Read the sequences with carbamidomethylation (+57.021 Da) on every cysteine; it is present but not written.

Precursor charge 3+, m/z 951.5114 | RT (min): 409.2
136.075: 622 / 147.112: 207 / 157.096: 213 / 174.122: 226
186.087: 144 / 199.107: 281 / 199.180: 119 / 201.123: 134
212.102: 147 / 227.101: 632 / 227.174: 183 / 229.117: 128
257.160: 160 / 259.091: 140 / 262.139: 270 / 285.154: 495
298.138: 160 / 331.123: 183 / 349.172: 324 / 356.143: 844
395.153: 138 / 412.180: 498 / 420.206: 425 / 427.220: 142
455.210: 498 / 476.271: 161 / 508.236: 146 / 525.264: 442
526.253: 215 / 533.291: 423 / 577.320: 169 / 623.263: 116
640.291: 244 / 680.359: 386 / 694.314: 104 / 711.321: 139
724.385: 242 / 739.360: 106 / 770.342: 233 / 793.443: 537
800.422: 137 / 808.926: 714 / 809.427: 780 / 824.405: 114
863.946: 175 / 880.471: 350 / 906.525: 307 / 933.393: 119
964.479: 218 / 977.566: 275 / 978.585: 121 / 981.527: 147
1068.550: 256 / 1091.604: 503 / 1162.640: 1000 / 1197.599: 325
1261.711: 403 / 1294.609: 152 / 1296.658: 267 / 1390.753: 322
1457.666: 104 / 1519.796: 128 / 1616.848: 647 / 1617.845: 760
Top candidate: SKTTHALGRVGQPEEVANAILFLASDK (confident)
Modifications: none | Molecular formula: C125H206N36O40 | Matched intensity: 60% | Order not fixed by the main ion series: S1-Q12
Labelled peaks: y1 at 147.112, y2 at 262.139, y3 at 349.172, y4 at 420.206, y5 at 533.291, y6 at 680.359, y7 at 793.443, y8 at 906.525, y9 at 977.566, y10 at 1091.604, y11 at 1162.640, y12 at 1261.711, y13 at 1390.753, y14 at 1519.796, y15 at 1616.848, y15²⁺ at 808.926, y16-H2O²⁺ at 863.946, b2-NH3 at 199.107, int. VGQ at 285.154, int. PEE at 356.143, int. GQPE at 412.180, int. PEEV at 455.210, int. PEEVA at 526.253, int. PEEVAN at 640.291, y15²⁺ iso1 at 809.427, y15 iso1 at 1617.845

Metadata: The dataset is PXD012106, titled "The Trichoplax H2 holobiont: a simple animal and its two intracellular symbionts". The biological material was derived from Trichoplax sp. H2. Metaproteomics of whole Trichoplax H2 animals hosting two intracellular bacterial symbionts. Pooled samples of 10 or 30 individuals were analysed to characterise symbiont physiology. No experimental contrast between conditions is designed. The sample: material: whole animals. Digestion was done with trypsin. Fragment spectra were generated by HCD and measured on Q Exactive.